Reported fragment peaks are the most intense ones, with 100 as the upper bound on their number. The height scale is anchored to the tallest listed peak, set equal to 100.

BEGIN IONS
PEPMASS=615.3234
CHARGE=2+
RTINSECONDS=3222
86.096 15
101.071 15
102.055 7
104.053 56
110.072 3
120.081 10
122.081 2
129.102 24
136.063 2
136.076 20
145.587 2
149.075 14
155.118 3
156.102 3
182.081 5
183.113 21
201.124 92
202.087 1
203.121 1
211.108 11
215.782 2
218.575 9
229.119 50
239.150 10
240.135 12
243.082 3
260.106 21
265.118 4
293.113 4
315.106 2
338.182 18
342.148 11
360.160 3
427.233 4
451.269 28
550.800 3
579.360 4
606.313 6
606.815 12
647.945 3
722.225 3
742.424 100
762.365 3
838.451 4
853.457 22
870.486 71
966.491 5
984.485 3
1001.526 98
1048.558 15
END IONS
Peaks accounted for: 182.081 (y1 +Y) | 338.182 (y2 +R) | 451.269 (y3 +I) | 742.424 (y5 +KY) | 870.486 (y6 +Q) | 1001.526 (y7 +M) | 550.800 (y8²⁺ +V) | 229.119 (b2 +EV) | 360.160 (b3 +M) | 1048.558 (b8) | 853.457 (y6-NH3) | 427.233 (y6-NH3²⁺) | 211.108 (b2-H2O) | 342.148 (b3-H2O) | 102.055 (a1) | 201.124 (a2) | 606.313 (parent-H2O²⁺) | 606.815 (parent-NH3²⁺) | 260.106 (int MQ) | 86.096 (immonium L/I) | 101.071 (immonium Q) | 104.053 (immonium M) | 136.076 (immonium Y)
Proposed peptide: EVMQKYIRY
Assignment confidence: 95%
Alternatives: none found
Modifications: none
Elemental formula: C56H88N14O15S
Calculated monoisotopic mass: 1228.6274 Da
Mass error: +3.9 ppm
Share of listed intensity explained: 81%
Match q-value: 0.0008
Species: Homo sapiens
Order not fixed by the main ion series: K5-Y6

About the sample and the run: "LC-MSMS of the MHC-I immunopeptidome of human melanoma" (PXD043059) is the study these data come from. Species: Homo sapiens. The sample: extract: MHC class I immunoprecipitated peptides. No protease was added before measurement. Acquired on orbitrap.